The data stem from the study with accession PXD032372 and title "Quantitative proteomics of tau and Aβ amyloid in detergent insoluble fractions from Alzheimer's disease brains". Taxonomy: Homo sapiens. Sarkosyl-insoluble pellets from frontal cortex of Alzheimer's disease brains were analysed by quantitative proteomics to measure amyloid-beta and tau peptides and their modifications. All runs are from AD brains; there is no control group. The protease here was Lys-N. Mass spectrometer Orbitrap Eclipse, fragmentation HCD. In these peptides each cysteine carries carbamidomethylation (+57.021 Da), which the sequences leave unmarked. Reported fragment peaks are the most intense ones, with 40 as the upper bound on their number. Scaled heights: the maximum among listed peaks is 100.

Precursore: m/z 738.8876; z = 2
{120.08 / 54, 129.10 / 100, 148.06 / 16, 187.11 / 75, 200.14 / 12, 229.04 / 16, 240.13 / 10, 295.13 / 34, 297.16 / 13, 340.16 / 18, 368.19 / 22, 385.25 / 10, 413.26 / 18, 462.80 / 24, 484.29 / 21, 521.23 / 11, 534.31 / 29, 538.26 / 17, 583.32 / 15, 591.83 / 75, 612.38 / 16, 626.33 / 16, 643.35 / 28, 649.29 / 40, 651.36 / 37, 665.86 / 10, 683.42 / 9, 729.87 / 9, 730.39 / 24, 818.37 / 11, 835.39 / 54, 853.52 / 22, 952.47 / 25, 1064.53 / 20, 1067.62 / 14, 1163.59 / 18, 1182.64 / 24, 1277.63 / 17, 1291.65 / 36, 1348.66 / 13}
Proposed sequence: KANVAKAGLVDDFE, probability 99%
PTMs: none
Molecular formula: C65H105N17O22
Calculated monoisotopic mass: 1475.7620 Da
Intensity explained: 47%
Neutral mass: 1475.761 Da
Residues whose order the peaks leave open: G8-L9, V10-D11
Labelled peaks: 148.06 y1 | 295.13 y2 | 1064.53 y10 | 1163.59 y11 | 1277.63 y12 | 1348.66 y13 | 200.14 b2 | 413.26 b4 | 484.29 b5 | 612.38 b6 | 683.42 b7 | 853.52 b9 | 1067.62 b11 | 534.31 b11^2+ | 1182.64 b12 | 591.83 b12^2+ | 297.16 b3-NH3 | 583.32 b12-NH3^2+ | 385.25 a4 | 729.87 precursor-H2O^2+ | 730.39 precursor-NH3^2+ | 120.08 F immonium